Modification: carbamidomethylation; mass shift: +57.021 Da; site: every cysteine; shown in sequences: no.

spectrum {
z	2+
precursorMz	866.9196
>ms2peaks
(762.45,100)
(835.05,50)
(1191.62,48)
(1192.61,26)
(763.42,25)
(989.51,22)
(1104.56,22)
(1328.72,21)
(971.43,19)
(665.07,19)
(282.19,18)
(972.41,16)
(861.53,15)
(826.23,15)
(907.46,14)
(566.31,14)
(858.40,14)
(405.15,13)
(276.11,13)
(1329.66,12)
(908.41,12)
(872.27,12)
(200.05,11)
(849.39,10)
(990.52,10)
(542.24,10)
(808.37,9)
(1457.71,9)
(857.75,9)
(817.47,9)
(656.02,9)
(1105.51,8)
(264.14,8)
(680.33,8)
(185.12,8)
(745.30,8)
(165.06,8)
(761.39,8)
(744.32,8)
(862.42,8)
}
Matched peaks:
185.12 y1+
282.19 y2+
566.31 y5+
762.45 y7+
861.53 y8+
989.51 y9+
1104.56 y10+
1191.62 y11+
1328.72 y12+
665.07 y12++
1457.71 y13+
276.11 b2+
405.15 b3+
542.24 b4+
744.32 b6+
872.27 b7+
971.43 b8+
264.14 y2-H2O+
656.02 y12-H2O++
857.75 parent-H2O++
763.42 y7+ iso1
862.42 y8+ iso1
990.52 y9+ iso1
1105.51 y10+ iso1
1192.61 y11+ iso1
1329.66 y12+ iso1
What it could be:
- M(+15.99)QEHSDQVPVGNIPR(+10.01): 99%
Calculated monoisotopic mass: 1731.8238 Da
Error: +0.5 ppm
Explained intensity: 72%
From protein: DNA replication licensing factor MCM7 (MCM7, P33993)
Protein positions: 237-251
Species: Homo sapiens
Order taken from the database: M1-Q2, P9-V10, G11-I13

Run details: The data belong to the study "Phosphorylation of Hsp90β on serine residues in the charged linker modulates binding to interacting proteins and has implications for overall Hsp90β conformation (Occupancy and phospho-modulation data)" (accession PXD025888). Taxonomy: Homo sapiens. Instrument: Orbitrap Fusion. The fragment scans are low resolution (about ±0.5 m/z).